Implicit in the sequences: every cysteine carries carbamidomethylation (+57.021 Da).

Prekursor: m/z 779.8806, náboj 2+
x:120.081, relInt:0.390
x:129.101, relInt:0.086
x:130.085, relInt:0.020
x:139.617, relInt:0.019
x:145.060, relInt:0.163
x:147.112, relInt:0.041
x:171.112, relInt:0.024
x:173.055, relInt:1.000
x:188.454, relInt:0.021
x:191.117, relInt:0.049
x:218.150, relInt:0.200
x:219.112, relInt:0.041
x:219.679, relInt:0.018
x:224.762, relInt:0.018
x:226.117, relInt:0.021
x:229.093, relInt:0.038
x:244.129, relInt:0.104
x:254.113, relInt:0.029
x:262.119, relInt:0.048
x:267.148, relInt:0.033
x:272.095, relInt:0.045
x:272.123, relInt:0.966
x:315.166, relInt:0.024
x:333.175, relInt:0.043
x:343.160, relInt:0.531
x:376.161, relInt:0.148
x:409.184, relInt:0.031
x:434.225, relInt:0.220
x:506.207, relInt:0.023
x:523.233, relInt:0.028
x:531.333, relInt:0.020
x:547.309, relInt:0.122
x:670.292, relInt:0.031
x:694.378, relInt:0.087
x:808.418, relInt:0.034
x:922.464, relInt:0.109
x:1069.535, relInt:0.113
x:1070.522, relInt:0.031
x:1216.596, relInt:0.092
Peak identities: y1 +K (147.112), y2 +A (218.150), y3 +D (333.175), y4 +T (434.225), y5 +L (547.309), y6 +F (694.378), y7 +N (808.418), y8 +N (922.464), y9 +F (1069.535), y10 +F (1216.596), b1 +[Carbamyl]-E (173.055), b2 +V (272.123), b3 +A (343.160), y1-H2O (129.101), y1-NH3 (130.085), b2-H2O (254.113), a1 (145.060), a2 (244.129), a3 (315.166), internal VA (171.112), internal AF-CO (191.117), internal AF (219.112), internal NN (229.093), internal FN (262.119), internal FNN (376.161), internal FFN (409.184), internal FFNN (523.233), Imm-F (120.081)
Ranked matches:
#1 [Carbamyl]-EVAFFNNFLTDAK, 0.99
Error: +0.2 ppm; Matched intensity: 94%; Cleavages seen: 12 of 12; Protein: Serrate RNA effector molecule homolog (SRRT, Q9BXP5)

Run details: Biological source: Homo sapiens. Sample details: material: lung tissue; clinical group: lung squamous cell carcinoma tumor; method: label-free LC-MS/MS, Q Exactive, basic reversed-phase fractionation; fraction: bRPLC fraction 06. The peptides come from proteins digested with trypsin. Method used for fragmentation: HCD.